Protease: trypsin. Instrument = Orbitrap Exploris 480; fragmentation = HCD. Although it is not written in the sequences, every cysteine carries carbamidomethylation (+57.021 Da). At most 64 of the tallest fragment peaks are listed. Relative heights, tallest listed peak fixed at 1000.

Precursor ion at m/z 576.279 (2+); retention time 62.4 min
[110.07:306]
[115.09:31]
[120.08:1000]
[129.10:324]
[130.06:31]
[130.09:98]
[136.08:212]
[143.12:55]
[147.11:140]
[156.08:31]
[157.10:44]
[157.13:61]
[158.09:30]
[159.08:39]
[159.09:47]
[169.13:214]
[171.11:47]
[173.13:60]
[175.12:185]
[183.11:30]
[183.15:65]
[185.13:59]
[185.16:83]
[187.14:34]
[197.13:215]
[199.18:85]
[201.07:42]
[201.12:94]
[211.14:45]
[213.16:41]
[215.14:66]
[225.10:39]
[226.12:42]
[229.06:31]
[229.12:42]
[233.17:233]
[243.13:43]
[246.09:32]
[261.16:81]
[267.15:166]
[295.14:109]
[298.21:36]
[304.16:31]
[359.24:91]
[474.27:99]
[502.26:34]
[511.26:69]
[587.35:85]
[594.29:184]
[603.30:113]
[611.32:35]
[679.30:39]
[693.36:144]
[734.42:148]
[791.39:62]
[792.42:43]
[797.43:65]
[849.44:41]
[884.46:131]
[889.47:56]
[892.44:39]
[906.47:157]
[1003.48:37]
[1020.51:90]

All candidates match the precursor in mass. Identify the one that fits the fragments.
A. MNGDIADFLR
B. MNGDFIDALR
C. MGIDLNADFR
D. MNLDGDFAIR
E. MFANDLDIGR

Option B: MNGDFIDALR. The number of matched b and y ions is 6 for A, 9 for B, 2 for C, 5 for D and 2 for E.

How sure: very high, 99%
Peak annotations: 175.12 = y1, 359.24 = y3, 474.27 = y4, 587.35 = y5, 734.42 = y6, 849.44 = y7, 906.47 = y8, 1020.51 = y9, 246.09 = b2, 158.09 = y1-17, 1003.48 = y9-17, 229.06 = b2-17, 120.08 = F immonium